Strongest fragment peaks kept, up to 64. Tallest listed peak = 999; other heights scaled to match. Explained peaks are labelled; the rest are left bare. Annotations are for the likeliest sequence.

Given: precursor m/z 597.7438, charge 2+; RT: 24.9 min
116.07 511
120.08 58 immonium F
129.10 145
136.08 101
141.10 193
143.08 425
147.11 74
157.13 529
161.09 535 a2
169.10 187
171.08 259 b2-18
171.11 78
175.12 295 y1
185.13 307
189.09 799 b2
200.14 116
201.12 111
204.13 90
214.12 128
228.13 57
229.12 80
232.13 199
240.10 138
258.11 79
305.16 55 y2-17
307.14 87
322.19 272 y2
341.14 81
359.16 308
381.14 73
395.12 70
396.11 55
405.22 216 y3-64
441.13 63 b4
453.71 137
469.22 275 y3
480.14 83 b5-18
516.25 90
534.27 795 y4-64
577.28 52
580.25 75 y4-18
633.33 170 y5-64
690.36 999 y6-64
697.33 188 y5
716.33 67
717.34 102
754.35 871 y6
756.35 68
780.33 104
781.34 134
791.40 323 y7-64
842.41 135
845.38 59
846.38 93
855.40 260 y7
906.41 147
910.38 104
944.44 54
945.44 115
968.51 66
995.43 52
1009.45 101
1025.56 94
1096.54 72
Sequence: STC(+47.98)TGVEM(+15.99)FR
Posterior probability: 0.90
Mods: trioxidation on C3 and oxidation on M8
Mass error: +3.2 ppm
Explained intensity: 52%
Bonds covered: 7 of 9
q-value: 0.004
Residues the ladder does not order: S1-T2, V6-E7

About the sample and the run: enzyme=trypsin. Recorded with HCD fragmentation (instrument: Q Exactive).